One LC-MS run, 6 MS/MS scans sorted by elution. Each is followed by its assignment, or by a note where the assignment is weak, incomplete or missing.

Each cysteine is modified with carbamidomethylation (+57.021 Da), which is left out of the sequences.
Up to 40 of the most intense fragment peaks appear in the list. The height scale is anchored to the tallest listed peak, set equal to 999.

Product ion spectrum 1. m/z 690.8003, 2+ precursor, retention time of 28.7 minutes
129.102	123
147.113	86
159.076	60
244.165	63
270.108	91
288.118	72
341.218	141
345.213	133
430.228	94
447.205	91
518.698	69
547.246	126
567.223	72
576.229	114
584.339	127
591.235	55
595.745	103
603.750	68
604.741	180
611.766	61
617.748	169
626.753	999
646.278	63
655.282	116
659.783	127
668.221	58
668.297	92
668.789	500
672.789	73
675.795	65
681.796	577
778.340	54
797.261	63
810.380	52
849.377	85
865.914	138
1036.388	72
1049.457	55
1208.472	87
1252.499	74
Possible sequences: {"ASEAEAAEPAAPTK, carrying a calcium ion in place of two protons (+37.947 Da) at an undetermined site": "90%"}
Protein: Brain acid soluble protein 1 (BASP1, P80724)
Protein's organism: Bos taurus
Measured neutral mass: 1379.586 Da
Annotation: 129.102 (y1-H2O) | 147.113 (y1) | 159.076 (b2) | 270.108 (b3-H2O) | 288.118 (b3) | 345.213 (y3) | 447.205 (y9++) | 547.246 (y11++) | 584.339 (y6) | 611.766 (y12++) | 646.278 (y13-H2O++) | 655.282 (y13++) | 681.796 (p-H2O++) | 797.261 (b8) | 1036.388 (b11)

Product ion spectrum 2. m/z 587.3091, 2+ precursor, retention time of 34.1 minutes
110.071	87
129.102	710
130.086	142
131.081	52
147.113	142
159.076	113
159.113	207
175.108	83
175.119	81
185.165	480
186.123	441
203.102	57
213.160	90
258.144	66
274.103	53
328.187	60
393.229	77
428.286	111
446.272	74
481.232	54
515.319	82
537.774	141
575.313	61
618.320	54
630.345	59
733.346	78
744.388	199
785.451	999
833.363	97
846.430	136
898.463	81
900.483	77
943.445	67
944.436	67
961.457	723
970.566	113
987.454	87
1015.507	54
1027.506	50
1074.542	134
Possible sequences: {"VIDIDRGEEK": "99%"}
Elemental formula: C49H84N14O19
Precursor error: -0.1 ppm
Protein: Aquaporin-4 (AQP4, O77750)
Protein's organism: Bos taurus
Measured neutral mass: 1172.604 Da
Peptide ends: one end was not made by the enzyme
Stretches of unproven order: R6-E8
Annotation: 129.102 (y1-H2O) | 130.086 (y1-NH3) | 147.113 (y1) | 185.165 (a2) | 213.160 (b2) | 258.144 (y2-H2O) | 328.187 (b3) | 481.232 (y8++) | 537.774 (y9++) | 618.320 (y5) | 733.346 (y6) | 846.430 (y7) | 898.463 (b8) | 943.445 (y8-H2O) | 944.436 (y8-NH3) | 961.457 (y8) | 1027.506 (b9) | 1074.542 (y9)

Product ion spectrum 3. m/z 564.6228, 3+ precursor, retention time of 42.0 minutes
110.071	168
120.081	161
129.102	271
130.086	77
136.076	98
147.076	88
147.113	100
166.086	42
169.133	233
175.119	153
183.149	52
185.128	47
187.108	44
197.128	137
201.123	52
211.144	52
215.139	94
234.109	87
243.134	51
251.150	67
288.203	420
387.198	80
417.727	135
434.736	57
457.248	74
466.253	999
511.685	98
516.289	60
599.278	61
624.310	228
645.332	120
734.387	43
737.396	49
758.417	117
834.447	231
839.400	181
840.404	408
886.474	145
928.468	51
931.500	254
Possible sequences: {"KYSNSALGHVNCTIK": "60%", "anything else": "40%"}
Measured neutral mass: 1690.847 Da
Annotation: 110.071 (Imm-H) | 129.102 (y1-H2O) | 130.086 (y1-NH3) | 136.076 (Imm-Y) | 147.113 (y1) | 734.387 (y6) | 928.468 (y8)

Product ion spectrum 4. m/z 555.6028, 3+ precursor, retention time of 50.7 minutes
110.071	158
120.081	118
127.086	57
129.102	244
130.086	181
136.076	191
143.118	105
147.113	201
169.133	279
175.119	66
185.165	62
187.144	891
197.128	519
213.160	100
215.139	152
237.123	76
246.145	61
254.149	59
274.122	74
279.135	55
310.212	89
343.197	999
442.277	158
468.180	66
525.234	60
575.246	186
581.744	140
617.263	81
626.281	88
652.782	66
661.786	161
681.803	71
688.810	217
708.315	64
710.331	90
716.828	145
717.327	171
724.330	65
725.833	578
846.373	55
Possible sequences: {"TIAQGNLSNPDVQAAK with a calcium ion in place of two protons (+37.947 Da); the site is not settled": "35%", "anything else": "65%"}
Measured neutral mass: 1663.787 Da
Annotation: 129.102 (y1-H2O) | 130.086 (y1-NH3) | 147.113 (y1) | 187.144 (a2) | 197.128 (b2-H2O) | 215.139 (b2) | 626.281 (y12++) | 681.803 (y13-NH3++) | 716.828 (y14-H2O++) | 717.327 (y14-NH3++) | 725.833 (y14++)

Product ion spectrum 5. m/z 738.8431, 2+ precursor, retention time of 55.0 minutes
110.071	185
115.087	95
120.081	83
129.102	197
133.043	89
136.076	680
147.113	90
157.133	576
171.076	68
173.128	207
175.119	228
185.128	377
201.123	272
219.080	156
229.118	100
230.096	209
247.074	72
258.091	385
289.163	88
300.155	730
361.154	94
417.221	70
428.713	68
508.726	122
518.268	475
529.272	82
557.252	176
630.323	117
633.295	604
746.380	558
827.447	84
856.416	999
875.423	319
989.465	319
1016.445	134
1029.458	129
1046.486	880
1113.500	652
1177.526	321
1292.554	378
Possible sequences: {"ALDMGNEIDTQNR": "99%"}
Elemental formula: C58H97N19O24S
Precursor error: +2.8 ppm
Measured neutral mass: 1475.672 Da
Peptide ends: one end was not made by the enzyme
Stretches of unproven order: A1-L2
Annotation: 157.133 (a2) | 175.119 (y1) | 185.128 (b2) | 201.123 (int LD-CO) | 219.080 (int DM-CO) | 229.118 (int LD) | 247.074 (int DM) | 289.163 (y2) | 300.155 (b3) | 417.221 (y3) | 518.268 (y4) | 633.295 (y5) | 746.380 (y6) | 875.423 (y7) | 989.465 (y8) | 1029.458 (y9-NH3) | 1046.486 (y9) | 1177.526 (y10) | 1292.554 (y11)

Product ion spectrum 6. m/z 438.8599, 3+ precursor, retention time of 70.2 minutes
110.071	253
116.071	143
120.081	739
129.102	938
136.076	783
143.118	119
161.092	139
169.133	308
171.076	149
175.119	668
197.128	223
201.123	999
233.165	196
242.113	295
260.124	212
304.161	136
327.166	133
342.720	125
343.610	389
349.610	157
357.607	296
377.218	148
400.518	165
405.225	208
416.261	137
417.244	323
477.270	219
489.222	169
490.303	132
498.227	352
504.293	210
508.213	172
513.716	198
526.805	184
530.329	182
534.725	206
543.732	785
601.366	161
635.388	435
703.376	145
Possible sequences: {"DIACSEALLER and a calcium ion in place of two protons (+37.947 Da), position not fixed by the fragments": "90%"}
Protein: Retinal-specific phospholipid-transporting ATPase ABCA4 (ABCA4, F1MWM0)
Protein's organism: Bos taurus
Measured neutral mass: 1313.558 Da
Annotation: 175.119 (y1) | 201.123 (a2) | 304.161 (y2) | 400.518 (y10+++) | 417.244 (y3) | 508.213 (y8++) | 530.329 (y4) | 534.725 (y9-H2O++) | 543.732 (y9++) | 601.366 (y5)

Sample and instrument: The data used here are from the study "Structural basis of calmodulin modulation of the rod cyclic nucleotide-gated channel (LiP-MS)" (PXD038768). Organism(s): Bos taurus. Sample details: material: rod outer segment membranes. Protease used: trypsin. How were the spectra acquired? On Orbitrap Exploris 480, using HCD.